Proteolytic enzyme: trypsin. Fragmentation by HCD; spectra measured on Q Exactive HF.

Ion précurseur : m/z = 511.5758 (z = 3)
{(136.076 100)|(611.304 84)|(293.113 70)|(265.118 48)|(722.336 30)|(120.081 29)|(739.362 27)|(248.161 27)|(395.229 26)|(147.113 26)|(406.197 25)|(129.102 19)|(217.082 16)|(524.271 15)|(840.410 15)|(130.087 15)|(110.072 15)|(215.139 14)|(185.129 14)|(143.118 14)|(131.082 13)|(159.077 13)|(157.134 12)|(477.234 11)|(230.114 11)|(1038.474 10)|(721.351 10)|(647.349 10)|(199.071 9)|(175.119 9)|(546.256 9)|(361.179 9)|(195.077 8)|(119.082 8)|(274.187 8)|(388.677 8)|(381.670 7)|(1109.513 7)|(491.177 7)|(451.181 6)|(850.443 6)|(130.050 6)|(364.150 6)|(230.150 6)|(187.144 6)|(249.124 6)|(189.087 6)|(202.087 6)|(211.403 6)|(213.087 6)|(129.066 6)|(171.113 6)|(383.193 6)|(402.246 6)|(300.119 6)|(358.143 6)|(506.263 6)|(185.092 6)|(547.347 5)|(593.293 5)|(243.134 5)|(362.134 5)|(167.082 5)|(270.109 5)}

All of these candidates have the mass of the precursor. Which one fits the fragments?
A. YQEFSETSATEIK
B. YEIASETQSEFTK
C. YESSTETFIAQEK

YEIASETQSEFTK (B).

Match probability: 0.99
Peaks accounted for:
120.081 imm F
129.102 y1-H2O
130.087 y1-NH3
131.082 int AS-CO
136.076 imm Y
147.113 y1
157.134 int IA-CO
159.077 int AS
185.129 int IA
189.087 int SE-CO
199.071 int SE-H2O
215.139 int EI-CO
217.082 int SE
230.114 int TQ
230.150 y2-H2O
243.134 int EI
248.161 y2
249.124 int FT
265.118 a2
293.113 b2
361.179 y6-H2O++
364.150 int SEF
395.229 y3
406.197 b3
477.234 b4
506.263 y4-H2O
524.271 y4
546.256 b5-H2O
593.293 y5-H2O
611.304 y5
721.351 y6-H2O
722.336 y6-NH3
739.362 y6
840.410 y7
1038.474 y9-H2O
1109.513 y10-H2O